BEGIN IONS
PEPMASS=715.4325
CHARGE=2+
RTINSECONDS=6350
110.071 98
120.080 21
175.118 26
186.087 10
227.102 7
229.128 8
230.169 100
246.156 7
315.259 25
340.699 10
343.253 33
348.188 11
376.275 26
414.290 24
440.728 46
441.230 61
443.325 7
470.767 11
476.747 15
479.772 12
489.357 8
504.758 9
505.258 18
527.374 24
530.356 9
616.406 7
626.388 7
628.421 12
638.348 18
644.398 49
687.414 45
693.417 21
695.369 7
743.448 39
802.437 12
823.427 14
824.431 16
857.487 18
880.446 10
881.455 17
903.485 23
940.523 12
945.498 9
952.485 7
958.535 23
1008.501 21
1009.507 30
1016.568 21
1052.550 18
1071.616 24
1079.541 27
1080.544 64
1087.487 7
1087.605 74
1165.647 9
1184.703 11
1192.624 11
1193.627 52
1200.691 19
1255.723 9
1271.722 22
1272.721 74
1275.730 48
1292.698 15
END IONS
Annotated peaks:
  175.118 y_1 +R
  246.156 y_2 +A
  687.414 y_6
  802.437 y_7 +D
  903.485 y_8 +T
  1016.568 y_9 +L
  1087.605 y_10 +A
  343.253 b_1 +[+229.1629]-I
  414.290 b_2 +A
  527.374 b_3 +L
  628.421 b_4 +T
  743.448 b_5 +D
  857.487 b_6 +N
  958.535 b_7 +T
  1071.616 b_8 +L
  1184.703 b_9 +I
  229.128 y_2-17
  940.523 b_7-18
  315.259 a_1
  230.169 cleaved tag
Call: [+229.1629]-IALTDNTLIAR (very high)
Mods: a TMT 6/10/11-plex tag on the N-terminus
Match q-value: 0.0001
Organism: Felis catus
Precursor neutral mass: 1428.850 Da

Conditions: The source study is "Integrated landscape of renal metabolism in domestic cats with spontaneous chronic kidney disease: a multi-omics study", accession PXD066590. Organism of origin: Felis catus. Conditions of this sample: material: kidney medulla. Peptides were produced with trypsin as the protease. The data come from Orbitrap Fusion Lumos.